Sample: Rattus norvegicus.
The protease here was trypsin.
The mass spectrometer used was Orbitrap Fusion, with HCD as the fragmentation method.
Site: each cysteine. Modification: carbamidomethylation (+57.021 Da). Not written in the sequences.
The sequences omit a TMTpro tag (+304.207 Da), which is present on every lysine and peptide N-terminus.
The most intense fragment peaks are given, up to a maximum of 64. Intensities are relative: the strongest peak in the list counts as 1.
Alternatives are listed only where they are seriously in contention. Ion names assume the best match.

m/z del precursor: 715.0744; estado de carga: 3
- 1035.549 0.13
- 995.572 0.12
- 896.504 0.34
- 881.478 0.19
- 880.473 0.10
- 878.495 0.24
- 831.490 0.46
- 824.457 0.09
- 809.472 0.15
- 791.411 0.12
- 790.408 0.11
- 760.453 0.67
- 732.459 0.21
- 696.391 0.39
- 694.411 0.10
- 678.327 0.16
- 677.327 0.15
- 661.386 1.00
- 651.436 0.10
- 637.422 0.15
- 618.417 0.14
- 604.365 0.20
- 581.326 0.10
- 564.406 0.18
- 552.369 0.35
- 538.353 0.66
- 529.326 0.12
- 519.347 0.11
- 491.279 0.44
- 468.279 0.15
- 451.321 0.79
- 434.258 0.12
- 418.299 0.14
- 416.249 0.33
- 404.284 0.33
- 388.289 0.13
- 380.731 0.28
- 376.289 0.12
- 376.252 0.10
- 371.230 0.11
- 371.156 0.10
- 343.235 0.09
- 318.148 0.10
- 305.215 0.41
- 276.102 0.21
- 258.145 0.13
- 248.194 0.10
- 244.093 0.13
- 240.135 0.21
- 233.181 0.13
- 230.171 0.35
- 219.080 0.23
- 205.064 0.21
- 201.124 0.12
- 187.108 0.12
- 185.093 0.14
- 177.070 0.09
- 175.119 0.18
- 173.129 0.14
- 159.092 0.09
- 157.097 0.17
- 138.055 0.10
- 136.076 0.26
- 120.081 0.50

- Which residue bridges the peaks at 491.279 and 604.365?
  Here the gap is 113.086, a match for leucine or isoleucine (L/I) with its residue mass of 113.084.

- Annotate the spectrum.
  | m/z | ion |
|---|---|
| 276.102 | internal AM[Oxidation]G |
| 305.215 | tag ion |
| 318.148 | internal VAM[Oxidation] |
| 376.252 | b1 |
| 451.321 | y1 |
| 491.279 | b2 |
| 538.353 | y2 |
| 604.365 | b3 |
| 637.422 | y3 |
| 661.386 | b4 |
| 732.459 | a5 |
| 760.453 | b5 |
| 831.490 | b6 |
| 878.495 | y6-H2O |
| 896.504 | y6 |
| 995.572 | y7 |
| 1035.549 | b8 |

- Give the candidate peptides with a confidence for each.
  {"ADIGVAM[Oxidation]GIVGSDVSK": "confident"}

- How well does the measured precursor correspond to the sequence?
  The error is +7.6 ppm relative to the theoretical m/z of 715.0690.

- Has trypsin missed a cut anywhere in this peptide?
  No site was missed.